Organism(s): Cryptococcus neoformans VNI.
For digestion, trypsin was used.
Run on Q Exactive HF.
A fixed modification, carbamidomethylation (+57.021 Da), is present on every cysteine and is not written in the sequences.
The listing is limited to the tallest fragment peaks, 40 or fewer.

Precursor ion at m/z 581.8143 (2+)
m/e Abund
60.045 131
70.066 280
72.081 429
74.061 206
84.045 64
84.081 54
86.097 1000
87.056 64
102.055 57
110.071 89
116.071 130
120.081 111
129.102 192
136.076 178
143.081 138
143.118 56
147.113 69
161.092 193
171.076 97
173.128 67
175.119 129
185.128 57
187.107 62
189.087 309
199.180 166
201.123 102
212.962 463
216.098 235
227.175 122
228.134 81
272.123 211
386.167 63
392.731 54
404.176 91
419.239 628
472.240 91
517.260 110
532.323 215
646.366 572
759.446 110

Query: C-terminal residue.
Arginine, R.

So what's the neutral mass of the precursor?
That works out to 1161.614 Da: (m/z − 1.00728) × 2.

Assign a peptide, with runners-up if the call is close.
STTNINLPFR 99%

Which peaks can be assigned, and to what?
60.05 → a1
70.07 → imm(P)
74.06 → imm(T)
86.10 → imm(L/I)
87.06 → imm(N)
120.08 → imm(F)
161.09 → a2
171.08 → b2-H2O
175.12 → y1
189.09 → b2
216.10 → int. TN
228.13 → int. NI
272.12 → b3-H2O
386.17 → b4-H2O
404.18 → b4
419.24 → y3
517.26 → b5
532.32 → y4
646.37 → y5
759.45 → y6

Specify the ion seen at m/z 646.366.
At m/z 646.366 the ion is y5, which denotes the last 5 residues (NLPFR), charge 1+.

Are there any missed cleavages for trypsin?
No site was missed.

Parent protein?
AP-2 complex subunit mu-1 (CNAG_07474, J9VIF8), residues 274 to 283.

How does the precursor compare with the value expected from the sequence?
Taking 581.8144 as the calculated m/z, the error equals -0.2 ppm.